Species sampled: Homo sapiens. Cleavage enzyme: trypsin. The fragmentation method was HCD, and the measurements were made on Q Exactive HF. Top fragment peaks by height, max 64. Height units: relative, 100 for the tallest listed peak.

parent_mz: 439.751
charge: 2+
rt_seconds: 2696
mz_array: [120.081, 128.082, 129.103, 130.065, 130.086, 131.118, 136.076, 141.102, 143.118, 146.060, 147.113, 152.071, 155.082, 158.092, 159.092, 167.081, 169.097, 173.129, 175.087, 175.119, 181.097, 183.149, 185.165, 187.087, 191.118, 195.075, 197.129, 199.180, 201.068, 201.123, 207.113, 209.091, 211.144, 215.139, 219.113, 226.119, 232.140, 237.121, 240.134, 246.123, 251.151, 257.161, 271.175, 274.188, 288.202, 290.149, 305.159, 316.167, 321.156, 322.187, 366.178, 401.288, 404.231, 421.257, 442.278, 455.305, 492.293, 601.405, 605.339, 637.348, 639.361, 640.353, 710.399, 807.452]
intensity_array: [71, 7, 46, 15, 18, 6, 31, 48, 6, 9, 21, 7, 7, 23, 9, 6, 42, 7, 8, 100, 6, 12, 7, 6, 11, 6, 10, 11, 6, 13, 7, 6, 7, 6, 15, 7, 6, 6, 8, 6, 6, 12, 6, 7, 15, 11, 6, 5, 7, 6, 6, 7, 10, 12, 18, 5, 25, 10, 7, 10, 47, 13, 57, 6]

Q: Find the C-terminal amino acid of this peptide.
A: Arginine [R].

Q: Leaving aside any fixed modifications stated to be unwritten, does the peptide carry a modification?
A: No reportable modification.

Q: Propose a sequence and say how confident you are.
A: APAFAFVR (0.99)

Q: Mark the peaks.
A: imm(F) 120.081, a2 141.102, y1-NH3 158.092, b2 169.097, y1 175.119, int. AF-CO 191.118, int. AF 219.113, b3 240.134, y2-NH3 257.161, y2 274.188, int. AFA 290.149, int. PAF 316.167, y7++ 404.231, y3 421.257, y4 492.293, y5 639.361, y6 710.399, y7 807.452